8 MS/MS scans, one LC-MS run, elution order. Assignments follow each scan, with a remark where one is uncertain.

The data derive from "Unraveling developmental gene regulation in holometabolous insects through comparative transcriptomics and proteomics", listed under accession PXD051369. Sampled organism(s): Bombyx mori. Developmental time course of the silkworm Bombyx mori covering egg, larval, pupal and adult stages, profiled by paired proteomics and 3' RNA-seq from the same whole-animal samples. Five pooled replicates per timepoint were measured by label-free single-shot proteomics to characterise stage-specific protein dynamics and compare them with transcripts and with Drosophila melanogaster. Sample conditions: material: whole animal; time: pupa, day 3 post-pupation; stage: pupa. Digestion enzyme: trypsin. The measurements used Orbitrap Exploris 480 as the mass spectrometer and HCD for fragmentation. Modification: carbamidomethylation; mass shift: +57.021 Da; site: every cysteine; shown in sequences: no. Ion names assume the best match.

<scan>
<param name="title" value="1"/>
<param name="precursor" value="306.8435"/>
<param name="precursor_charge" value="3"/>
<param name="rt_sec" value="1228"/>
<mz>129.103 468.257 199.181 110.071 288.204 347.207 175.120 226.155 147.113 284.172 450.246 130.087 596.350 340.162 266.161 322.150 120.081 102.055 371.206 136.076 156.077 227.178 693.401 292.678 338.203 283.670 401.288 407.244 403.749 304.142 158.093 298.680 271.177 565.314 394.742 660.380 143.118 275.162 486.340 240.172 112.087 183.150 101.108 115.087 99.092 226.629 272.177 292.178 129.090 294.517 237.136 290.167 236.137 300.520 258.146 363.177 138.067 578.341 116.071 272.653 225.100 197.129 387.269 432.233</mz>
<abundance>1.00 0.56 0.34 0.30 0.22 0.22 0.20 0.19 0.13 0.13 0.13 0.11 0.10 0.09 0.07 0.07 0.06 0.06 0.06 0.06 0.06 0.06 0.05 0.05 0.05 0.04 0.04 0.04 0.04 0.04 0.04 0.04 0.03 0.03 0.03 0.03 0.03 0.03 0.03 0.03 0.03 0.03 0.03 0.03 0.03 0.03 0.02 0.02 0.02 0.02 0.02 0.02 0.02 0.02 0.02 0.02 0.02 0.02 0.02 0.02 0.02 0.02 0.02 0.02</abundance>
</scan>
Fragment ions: 147.11 = y1 +K; 237.14 = b2 +HV; 407.24 = b4 +AV; 272.65 = b5++ +H; 129.10 = y1-H2O; 130.09 = y1-NH3; 258.15 = y2-H2O; 101.11 = K immonium; 102.06 = E immonium; 110.07 = H immonium
Peptide call: HVAVHVEK 0.45; or something else 0.55
Further peaks fit a co-eluting peptide: ILPKPSHK, charge 3, m/z 307.20; its peaks: 227.18 = b2; 284.17 = y2; 371.21 = y3; 468.26 = y4; 596.35 = y5; 693.40 = y6

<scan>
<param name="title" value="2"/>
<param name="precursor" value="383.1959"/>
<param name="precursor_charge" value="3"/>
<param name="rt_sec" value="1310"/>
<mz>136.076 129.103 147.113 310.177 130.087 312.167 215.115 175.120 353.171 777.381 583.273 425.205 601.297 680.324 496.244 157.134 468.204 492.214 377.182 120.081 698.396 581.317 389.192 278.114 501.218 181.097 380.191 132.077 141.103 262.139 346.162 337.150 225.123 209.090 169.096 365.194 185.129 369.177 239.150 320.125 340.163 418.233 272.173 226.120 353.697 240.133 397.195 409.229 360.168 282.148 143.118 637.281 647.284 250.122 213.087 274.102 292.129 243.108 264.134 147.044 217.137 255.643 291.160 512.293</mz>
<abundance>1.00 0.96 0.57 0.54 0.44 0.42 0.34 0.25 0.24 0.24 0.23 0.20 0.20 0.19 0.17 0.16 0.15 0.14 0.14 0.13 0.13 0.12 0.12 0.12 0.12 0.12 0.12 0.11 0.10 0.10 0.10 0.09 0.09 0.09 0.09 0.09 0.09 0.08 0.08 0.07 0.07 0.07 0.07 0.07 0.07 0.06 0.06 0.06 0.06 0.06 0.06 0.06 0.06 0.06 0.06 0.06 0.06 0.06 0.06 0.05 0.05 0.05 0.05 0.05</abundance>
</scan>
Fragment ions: 147.11 = y1 +K; 310.18 = y2 +Y; 425.21 = y3 +D; 496.24 = y4 +A; 583.27 = y5 +S; 680.32 = y6 +P; 777.38 = y7 +P; 389.19 = y7++; 243.11 = b2 +NQ; 129.10 = y1-H2O; 130.09 = y1-NH3; 380.19 = y7-H2O++; 226.12 = b4-NH3++; 215.12 = a2; 264.13 = int. PPS-H2O; 274.10 = int. SAD; 282.15 = int. PPS; 136.08 = Y immonium
Peptide call: NQKPPSADYK 0.99
Monoisotopic mass: 1146.5669 Da

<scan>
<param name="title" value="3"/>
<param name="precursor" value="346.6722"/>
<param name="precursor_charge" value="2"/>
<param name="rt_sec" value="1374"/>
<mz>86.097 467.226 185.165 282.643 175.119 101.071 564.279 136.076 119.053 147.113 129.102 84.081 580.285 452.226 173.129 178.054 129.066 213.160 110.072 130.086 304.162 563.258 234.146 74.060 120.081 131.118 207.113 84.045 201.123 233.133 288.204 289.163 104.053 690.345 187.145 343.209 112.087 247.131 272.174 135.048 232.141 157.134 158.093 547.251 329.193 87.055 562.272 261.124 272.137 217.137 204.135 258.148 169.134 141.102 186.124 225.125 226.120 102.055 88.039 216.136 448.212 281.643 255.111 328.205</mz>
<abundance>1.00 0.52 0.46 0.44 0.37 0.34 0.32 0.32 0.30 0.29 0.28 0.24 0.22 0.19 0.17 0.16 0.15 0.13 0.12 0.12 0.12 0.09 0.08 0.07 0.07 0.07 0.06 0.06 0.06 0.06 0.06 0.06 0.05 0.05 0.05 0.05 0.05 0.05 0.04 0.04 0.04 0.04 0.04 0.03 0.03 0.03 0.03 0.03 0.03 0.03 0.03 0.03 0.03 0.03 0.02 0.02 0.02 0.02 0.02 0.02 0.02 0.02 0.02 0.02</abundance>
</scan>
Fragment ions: none
Peptide call: unidentified

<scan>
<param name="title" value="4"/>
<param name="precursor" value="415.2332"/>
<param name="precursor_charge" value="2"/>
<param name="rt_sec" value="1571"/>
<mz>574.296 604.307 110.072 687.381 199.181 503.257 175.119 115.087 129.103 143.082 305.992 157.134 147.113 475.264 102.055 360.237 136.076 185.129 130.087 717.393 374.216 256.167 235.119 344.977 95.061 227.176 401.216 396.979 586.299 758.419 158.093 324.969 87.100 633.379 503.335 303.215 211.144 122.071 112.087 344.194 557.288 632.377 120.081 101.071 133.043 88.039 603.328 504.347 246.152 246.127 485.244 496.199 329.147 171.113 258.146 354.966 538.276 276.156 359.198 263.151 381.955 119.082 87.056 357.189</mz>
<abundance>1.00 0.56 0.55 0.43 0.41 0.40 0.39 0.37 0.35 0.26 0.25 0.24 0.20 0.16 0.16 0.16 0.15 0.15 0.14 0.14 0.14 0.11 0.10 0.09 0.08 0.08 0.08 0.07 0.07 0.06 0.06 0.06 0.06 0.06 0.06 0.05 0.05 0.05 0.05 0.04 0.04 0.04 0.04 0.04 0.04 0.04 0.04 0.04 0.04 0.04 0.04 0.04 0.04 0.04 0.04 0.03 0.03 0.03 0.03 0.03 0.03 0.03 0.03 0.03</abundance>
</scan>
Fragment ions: 175.12 = y1 +R; 374.22 = y3 +QA; 503.26 = y4 +E; 574.30 = y5 +A; 687.38 = y6 +L; 344.19 = y6++; 758.42 = y7 +A; 143.08 = b2 +AA; 256.17 = b3 +L; 158.09 = y1-NH3; 357.19 = y3-NH3; 485.24 = y4-H2O; 115.09 = a2; 329.15 = int. AEQ; 101.07 = Q immonium; 102.06 = E immonium; 112.09 = R-NH3 immonium
Peptide call: AALAEQAR 0.90
Monoisotopic mass: 828.4454 Da

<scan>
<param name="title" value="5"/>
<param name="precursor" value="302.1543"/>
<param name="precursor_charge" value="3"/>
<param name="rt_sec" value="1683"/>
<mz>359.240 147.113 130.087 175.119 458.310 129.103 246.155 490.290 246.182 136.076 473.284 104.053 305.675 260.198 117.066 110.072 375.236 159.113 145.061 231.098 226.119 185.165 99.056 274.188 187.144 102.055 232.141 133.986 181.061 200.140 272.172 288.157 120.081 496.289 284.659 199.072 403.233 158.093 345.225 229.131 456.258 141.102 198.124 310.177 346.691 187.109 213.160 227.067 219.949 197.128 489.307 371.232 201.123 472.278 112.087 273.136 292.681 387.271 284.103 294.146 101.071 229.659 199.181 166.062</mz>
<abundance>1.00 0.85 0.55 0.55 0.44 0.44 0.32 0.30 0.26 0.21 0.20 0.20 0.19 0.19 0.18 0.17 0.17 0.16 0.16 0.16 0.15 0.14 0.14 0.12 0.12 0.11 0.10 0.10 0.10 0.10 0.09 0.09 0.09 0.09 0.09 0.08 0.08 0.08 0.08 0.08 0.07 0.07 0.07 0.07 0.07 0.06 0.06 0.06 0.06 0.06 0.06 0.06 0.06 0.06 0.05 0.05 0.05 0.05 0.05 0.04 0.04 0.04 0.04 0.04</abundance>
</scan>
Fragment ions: 175.12 = y1 +R; 232.14 = y2 +G; 345.23 = y3 +L; 473.28 = y4 +Q; 305.68 = y5++ +H; 158.09 = y1-NH3; 456.26 = y4-NH3; 101.07 = Q immonium; 104.05 = M immonium; 110.07 = H immonium; 112.09 = R-NH3 immonium; 136.08 = Y immonium
Peptide call: MYHQLGR 0.90
Monoisotopic mass: 903.4385 Da
From protein: Uncharacterized protein (101744608, A0A8R1WJX9)

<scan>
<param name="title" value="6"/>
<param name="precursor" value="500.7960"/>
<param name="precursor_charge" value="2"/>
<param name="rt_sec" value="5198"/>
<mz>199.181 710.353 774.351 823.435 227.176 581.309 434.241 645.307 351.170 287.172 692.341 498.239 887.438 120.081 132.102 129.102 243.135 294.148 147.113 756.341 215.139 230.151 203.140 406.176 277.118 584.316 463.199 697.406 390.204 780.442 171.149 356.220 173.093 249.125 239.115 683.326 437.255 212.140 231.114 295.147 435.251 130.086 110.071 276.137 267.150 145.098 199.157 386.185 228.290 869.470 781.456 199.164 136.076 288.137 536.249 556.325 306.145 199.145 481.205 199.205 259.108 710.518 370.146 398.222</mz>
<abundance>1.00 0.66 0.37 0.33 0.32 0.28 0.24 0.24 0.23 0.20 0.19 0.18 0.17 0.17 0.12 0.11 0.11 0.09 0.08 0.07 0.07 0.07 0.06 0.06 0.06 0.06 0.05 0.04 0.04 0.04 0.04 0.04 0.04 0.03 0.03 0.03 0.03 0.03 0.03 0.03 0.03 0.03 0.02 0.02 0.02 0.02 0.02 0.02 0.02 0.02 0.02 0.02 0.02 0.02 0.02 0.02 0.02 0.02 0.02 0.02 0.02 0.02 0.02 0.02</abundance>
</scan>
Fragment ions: 132.10 = y1 +L; 203.14 = y2 +A; 199.15 = b2 +VV; 437.26 = b4 +TH; 584.32 = b5 +F; 697.41 = b6 +I; 435.25 = b8++ +TA; 780.44 = b7-H2O; 171.15 = a2; 556.33 = a5; 110.07 = H immonium; 120.08 = F immonium
Peptide call: VVTHFITAL 0.80; or something else 0.20
Further peaks fit a co-eluting peptide: ILEFFGM[Oxidation]K, charge 2, m/z 500.76; its peaks: 147.11 = y1; 227.18 = b2; 294.15 = y2; 351.17 = y3; 356.22 = b3; 498.24 = y4; 645.31 = y5; 774.35 = y6; 887.44 = y7

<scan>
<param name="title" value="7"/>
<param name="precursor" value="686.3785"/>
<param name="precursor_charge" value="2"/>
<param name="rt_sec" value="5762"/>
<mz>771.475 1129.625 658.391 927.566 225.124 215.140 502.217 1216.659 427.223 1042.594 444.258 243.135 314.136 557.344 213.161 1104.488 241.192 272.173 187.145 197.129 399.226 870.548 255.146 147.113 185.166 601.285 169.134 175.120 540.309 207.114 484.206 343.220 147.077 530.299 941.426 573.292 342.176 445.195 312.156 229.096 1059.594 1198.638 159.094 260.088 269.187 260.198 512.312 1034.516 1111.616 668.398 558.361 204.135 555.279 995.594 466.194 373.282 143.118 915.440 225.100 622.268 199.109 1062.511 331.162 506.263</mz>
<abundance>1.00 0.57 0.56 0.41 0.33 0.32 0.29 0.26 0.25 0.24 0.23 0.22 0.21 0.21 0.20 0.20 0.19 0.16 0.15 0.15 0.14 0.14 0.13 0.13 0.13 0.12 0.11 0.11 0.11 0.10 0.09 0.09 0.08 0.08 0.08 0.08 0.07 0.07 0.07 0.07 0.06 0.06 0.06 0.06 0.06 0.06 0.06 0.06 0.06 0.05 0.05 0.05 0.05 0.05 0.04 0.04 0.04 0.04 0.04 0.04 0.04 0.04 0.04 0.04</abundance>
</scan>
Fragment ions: none
Peptide call: no peptide assigned

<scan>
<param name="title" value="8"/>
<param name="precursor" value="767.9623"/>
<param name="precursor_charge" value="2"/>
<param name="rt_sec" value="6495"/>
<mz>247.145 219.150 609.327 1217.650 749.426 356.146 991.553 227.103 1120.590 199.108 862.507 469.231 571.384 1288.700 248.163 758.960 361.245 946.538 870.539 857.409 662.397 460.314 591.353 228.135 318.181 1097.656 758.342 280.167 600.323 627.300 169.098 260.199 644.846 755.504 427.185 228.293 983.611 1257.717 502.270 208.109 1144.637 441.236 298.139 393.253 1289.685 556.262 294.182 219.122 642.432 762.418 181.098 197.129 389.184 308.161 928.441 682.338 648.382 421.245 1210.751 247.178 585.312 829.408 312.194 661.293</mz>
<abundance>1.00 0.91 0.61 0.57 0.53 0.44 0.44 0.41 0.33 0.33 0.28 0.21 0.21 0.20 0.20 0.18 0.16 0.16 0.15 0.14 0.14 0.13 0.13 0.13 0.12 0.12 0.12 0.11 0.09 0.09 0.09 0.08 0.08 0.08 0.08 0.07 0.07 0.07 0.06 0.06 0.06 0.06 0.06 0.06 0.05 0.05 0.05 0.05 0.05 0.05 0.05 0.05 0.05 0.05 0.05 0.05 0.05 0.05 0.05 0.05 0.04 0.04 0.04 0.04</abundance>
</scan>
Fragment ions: 260.20 = y2 +IK; 571.38 = y5 +PTI; 755.50 = y7 +LA; 870.54 = y8 +D; 983.61 = y9 +I; 1097.66 = y10 +N; 1210.75 = y11 +L; 208.11 = b2-H2O; 308.16 = b3-NH3; 421.25 = b4-NH3; 648.38 = b6-NH3; 762.42 = b7-H2O; 946.54 = b9-H2O; 1144.64 = b11-H2O; 1257.72 = b12-H2O; 758.96 = prec-H2O++
Peptide call: QPVLNIDLAPTIIK 0.90
Monoisotopic mass: 1533.9130 Da
From protein: Sulfatase N-terminal domain-containing protein (101745680, A0A8R2HS52)
Further peaks fit a co-eluting peptide: VFAPEEISAMVLTK, charge 2, m/z 767.91; its peaks: 247.15 = b2; 248.16 = y2; 318.18 = b3; 361.25 = y3; 460.31 = y4; 591.35 = y5; 662.40 = y6; 749.43 = y7; 862.51 = y8; 991.55 = y9; 1120.59 = y10; 1217.65 = y11